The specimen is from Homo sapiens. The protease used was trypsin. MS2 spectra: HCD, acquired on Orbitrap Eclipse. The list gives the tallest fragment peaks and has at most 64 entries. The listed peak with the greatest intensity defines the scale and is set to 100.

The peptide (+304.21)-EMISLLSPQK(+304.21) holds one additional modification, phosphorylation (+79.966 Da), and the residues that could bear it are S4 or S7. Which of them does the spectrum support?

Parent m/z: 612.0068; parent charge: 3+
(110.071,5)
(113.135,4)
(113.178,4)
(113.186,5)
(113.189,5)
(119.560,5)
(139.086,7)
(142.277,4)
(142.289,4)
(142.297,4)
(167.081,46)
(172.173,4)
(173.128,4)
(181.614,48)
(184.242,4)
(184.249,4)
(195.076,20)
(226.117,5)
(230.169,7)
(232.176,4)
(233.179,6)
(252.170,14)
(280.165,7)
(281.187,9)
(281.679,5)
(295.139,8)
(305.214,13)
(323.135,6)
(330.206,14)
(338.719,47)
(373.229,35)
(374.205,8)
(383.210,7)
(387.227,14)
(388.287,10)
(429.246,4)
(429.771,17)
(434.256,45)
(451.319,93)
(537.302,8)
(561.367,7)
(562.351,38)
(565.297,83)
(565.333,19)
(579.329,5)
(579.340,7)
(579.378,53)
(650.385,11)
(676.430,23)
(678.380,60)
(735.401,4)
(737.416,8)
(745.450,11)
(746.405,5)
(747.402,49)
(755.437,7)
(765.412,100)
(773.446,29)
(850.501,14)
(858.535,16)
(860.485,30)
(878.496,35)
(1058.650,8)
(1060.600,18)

S7 fits b4 at 765.412 and b5 at 878.496; the alternative, S4, fails to. The site of modification is S7; the peptide is (+304.21)-EMISLLS(+79.97)PQK(+304.21).

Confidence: 99%
Peaks accounted for: b4 (765.41); y1 (451.32); b2 (565.30); b3 (678.38); y2 (579.38); b4-H2O (747.40); y3²⁺ (338.72); b1 (434.26); y2-NH3 (562.35); b5 (878.50); y4-H3PO4²⁺ (373.23); b5-H2O (860.49); y3 (676.43); b7-H3PO4 (1060.60); y5-H3PO4²⁺ (429.77); y5-H3PO4 (858.54); a5 (850.50); y3-NH3²⁺ (330.21); tag ion (305.21); a3 (650.39); y4-H3PO4 (745.45); a2 (537.30); y7-H3PO4 (1058.65); a4 (737.42); y2-H2O (561.37); y2-NH3²⁺ (281.68); int(PQ) (226.12)